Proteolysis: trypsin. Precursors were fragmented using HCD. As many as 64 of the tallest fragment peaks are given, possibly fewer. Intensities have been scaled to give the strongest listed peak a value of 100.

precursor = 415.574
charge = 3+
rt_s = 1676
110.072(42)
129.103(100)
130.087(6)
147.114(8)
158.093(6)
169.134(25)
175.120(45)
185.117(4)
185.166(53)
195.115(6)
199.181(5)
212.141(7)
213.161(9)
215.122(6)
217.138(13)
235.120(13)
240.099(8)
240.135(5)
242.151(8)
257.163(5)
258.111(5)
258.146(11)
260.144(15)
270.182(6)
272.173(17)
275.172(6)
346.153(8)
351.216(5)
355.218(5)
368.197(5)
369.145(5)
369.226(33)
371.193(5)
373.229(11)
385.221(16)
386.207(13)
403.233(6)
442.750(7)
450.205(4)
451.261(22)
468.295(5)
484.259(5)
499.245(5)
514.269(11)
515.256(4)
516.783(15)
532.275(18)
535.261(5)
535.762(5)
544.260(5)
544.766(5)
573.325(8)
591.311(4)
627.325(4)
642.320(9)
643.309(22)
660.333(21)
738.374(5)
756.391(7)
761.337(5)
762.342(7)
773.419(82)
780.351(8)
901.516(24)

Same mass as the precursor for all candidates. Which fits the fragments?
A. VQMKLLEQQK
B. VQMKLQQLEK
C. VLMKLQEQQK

Option C, VLMKLQEQQK. Number of matched b and y ions: 5 for A, 2 for B and 11 for C.

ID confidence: almost certain, 99%
Explained peaks: 147.114 [y1] | 275.172 [y2] | 403.233 [y3] | 532.275 [y4] | 660.333 [y5] | 773.419 [y6] | 901.516 [y7] | 451.261 [y7²⁺] | 516.783 [y8²⁺] | 573.325 [y9²⁺] | 213.161 [b2] | 129.103 [y1-H2O] | 130.087 [y1-NH3] | 257.163 [y2-H2O] | 258.146 [y2-NH3] | 385.221 [y3-H2O] | 386.207 [y3-NH3] | 514.269 [y4-H2O] | 642.320 [y5-H2O] | 643.309 [y5-NH3] | 756.391 [y6-NH3] | 442.750 [y7-NH3²⁺] | 185.166 [a2] | 240.099 [int QE-H2O] | 242.151 [int LQ] | 258.111 [int QE] | 260.144 [int MK] | 371.193 [int LQE] | 373.229 [int LMK]